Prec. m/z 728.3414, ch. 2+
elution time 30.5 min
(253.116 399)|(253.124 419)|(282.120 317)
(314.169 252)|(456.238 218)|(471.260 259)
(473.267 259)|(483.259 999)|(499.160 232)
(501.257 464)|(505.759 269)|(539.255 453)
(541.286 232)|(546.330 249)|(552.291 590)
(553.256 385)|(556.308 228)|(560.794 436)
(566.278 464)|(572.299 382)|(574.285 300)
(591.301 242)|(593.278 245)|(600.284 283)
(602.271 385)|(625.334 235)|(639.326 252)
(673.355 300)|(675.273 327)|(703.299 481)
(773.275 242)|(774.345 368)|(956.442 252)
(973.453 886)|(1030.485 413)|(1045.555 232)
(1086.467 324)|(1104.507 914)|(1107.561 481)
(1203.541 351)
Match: TATGVAATQDGMVAY (90%)
Mods: none | Molecular formula: C61H98N16O23S | Calculated mass: 1454.6711 Da | Precursor mass error: -2.0 ppm | Intensity explained: 37% | Bond coverage: 6 of 14 | Precursor neutral mass: 1454.668 Da | Cleavage: one end was not made by the enzyme | Order not shown by the fragments: T1-A6, Q9-G11, A14-Y15
Identified fragments:
m/z 253.116: y2
m/z 473.267: a6
m/z 483.259: b6-H2O
m/z 501.257: b6
m/z 572.299: b7
m/z 673.355: b8
m/z 956.442: b11-NH3
m/z 973.453: b11
m/z 1086.467: b12-H2O
m/z 1104.507: b12
m/z 1203.541: b13

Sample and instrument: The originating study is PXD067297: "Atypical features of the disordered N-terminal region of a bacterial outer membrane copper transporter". organism=Caulobacter vibrioides NA1000. Experimental condition: strain: NA1000; medium: PYE. enzyme=trypsin. The measurements were made on timsTOF Pro.